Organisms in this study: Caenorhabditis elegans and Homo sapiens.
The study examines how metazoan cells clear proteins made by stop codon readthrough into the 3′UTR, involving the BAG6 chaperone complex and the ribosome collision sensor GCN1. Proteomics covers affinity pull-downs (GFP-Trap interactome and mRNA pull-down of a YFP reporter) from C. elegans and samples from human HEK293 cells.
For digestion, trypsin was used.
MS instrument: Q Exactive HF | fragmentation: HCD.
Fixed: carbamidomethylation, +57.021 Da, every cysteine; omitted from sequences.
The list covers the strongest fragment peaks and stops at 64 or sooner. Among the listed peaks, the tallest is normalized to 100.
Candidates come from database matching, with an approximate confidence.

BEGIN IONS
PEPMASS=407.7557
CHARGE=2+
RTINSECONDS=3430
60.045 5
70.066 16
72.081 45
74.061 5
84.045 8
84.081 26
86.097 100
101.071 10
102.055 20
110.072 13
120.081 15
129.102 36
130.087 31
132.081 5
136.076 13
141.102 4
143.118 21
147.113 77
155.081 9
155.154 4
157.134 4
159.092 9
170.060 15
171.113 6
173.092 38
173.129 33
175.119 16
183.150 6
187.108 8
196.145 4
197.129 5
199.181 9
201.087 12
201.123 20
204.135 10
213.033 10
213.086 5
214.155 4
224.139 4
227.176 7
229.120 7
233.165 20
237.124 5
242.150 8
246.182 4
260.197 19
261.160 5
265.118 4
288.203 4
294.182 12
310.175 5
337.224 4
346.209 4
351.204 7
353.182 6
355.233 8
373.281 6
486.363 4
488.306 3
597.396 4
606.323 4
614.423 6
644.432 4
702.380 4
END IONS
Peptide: AEQLLIK, probability 0.98
Chemical formula: C37H67N9O11 | Matched intensity: 48% | Cleavages seen: 5 of 6 | Measured neutral mass: 813.497 Da | Order not shown by the fragments: A1-E2
Annotation: 86.097 is imm L/I | 147.113 is y1 | 173.092 is a2 | 129.102 is y1-H2O | 130.087 is y1-NH3 | 84.081 is imm K-NH3 | 102.055 is imm E | 260.197 is y2 | 201.087 is b2 | 101.071 is imm Q | 355.233 is internal QLL | 84.045 is imm E-H2O | 373.281 is y3 | 614.423 is y5 | 597.396 is y5-NH3 | 486.363 is y4